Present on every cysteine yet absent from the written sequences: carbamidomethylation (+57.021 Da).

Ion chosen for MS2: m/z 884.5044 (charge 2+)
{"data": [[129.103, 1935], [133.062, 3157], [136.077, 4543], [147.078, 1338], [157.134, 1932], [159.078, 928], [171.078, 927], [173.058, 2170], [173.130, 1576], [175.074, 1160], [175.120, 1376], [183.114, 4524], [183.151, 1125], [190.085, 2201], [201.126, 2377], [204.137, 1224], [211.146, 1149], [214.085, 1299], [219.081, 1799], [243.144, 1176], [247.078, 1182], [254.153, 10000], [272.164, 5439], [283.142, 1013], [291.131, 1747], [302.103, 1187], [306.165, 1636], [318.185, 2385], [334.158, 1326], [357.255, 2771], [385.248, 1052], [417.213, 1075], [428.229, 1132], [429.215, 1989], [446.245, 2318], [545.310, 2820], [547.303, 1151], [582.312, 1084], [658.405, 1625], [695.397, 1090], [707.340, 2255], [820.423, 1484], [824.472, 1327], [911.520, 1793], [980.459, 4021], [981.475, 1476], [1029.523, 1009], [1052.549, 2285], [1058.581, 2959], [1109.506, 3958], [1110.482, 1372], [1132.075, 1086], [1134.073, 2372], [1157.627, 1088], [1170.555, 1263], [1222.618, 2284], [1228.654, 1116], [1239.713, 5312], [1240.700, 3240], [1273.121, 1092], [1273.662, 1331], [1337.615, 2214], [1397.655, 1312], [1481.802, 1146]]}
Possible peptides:
* LPVTEAVFSALVTGHAR (0.65)
* other (0.35)
Precursor neutral mass: 1766.994 Da
Ions assigned: 1058.581 y10, 911.520 y9, 175.120 y1, 824.472 y8, 211.146 b2, 183.151 a2, 1157.627 y11

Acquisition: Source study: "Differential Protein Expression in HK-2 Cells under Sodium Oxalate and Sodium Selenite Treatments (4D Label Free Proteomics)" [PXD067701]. The biological material was derived from Homo sapiens. Recorded for this sample: strain: HK-2; material: cells. The protein sample was treated with trypsin for digestion. Spectra from Q Exactive, fragmentation method HCD.